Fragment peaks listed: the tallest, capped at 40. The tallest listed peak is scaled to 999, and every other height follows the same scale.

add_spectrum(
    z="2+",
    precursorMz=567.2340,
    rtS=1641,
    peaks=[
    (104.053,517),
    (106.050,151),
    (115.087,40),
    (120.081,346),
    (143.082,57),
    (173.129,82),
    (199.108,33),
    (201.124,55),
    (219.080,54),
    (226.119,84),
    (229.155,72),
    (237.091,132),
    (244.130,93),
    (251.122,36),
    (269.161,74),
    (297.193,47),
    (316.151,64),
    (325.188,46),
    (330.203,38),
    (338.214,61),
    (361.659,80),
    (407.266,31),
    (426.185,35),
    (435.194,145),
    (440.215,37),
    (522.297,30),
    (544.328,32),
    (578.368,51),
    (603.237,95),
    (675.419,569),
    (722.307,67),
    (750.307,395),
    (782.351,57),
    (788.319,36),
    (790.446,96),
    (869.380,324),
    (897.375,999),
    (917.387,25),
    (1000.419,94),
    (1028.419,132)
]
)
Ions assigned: 104.053: M immonium, 106.050: y1, 120.081: F immonium, 219.080: y2-H2O, 237.091: y2, 426.185: internal-FFM, 603.237: b5, 722.307: a6, 750.307: b6, 869.380: a7, 897.375: b7, 917.387: y7, 1000.419: y8-H2O, 1028.419: b8
Match: DTDRDFFMS
Match confidence: almost certain, 99%
Next best: nothing close
Chemical formula: C48H68N12O18S; Error: +3.5 ppm; Measured neutral mass: 1132.453 Da; Cleavage: one end was not made by the enzyme

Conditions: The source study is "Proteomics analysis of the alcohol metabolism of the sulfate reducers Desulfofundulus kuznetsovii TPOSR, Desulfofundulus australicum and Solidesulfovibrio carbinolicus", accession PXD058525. Sample details: organism: Desulfofundulus kuznetsovii; strain: TPOSR; material: cells; genotype: wild type; treatment: electron donor: lactate (control); dose: 20 mM; time: mid-exponential phase; setting: 55 °C. enzyme=trypsin. Instrument and fragmentation method: Orbitrap Exploris 480, HCD.